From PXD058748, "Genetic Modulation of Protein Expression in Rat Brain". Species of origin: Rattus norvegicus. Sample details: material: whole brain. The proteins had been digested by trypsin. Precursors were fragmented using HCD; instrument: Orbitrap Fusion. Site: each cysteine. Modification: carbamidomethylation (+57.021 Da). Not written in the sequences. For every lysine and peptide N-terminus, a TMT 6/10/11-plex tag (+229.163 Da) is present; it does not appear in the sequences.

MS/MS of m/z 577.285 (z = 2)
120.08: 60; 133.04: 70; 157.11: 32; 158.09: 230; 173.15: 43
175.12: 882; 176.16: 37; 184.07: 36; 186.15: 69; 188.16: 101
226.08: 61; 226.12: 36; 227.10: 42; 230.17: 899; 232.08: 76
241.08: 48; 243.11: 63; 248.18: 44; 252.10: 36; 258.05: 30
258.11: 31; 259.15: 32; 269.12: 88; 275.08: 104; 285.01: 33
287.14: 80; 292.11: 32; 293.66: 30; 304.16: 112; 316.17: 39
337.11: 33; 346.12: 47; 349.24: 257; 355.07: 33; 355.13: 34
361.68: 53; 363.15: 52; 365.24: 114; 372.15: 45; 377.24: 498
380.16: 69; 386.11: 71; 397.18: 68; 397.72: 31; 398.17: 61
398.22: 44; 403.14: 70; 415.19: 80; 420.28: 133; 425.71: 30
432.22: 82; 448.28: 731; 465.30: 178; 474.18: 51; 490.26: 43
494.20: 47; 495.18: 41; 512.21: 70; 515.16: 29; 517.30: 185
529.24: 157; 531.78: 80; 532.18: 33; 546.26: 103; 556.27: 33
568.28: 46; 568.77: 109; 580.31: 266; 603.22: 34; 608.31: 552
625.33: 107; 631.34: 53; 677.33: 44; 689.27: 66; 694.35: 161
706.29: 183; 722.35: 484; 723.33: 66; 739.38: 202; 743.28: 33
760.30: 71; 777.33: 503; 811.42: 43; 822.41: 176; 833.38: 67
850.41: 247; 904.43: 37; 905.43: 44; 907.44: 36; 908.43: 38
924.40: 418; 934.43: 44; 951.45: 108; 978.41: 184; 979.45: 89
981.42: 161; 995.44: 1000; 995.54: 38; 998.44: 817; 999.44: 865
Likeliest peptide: FACNQER
Posterior probability: 0.99
Theoretical neutral mass: 1152.5549 Da
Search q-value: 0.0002
Neutral mass: 1152.555 Da
Residues the ladder does not order: none
Assigned peaks: 175.12 [y1], 304.16 [y2], 432.22 [y3], 546.26 [y4], 706.29 [y5], 777.33 [y6], 377.24 [b1], 448.28 [b2], 608.31 [b3], 722.35 [b4], 850.41 [b5], 979.45 [b6], 157.11 [y1-H2O], 158.09 [y1-NH3], 287.14 [y2-NH3], 415.19 [y3-NH3], 529.24 [y4-NH3], 689.27 [y5-NH3], 760.30 [y6-NH3], 833.38 [b5-NH3], 349.24 [a1], 420.28 [a2], 580.31 [a3], 694.35 [a4], 822.41 [a5], 951.45 [a6], 568.28 [precursor-H2O++], 568.77 [precursor-NH3++], 232.08 [internal AC], 243.11 [internal NQ], 258.11 [internal QE], 275.08 [internal CN], 346.12 [internal ACN], 372.15 [internal NQE], 403.14 [internal CNQ], 474.18 [internal ACNQ], 532.18 [internal CNQE], 120.08 [immonium F], 133.04 [immonium C(cam)], 230.17 [intact tag]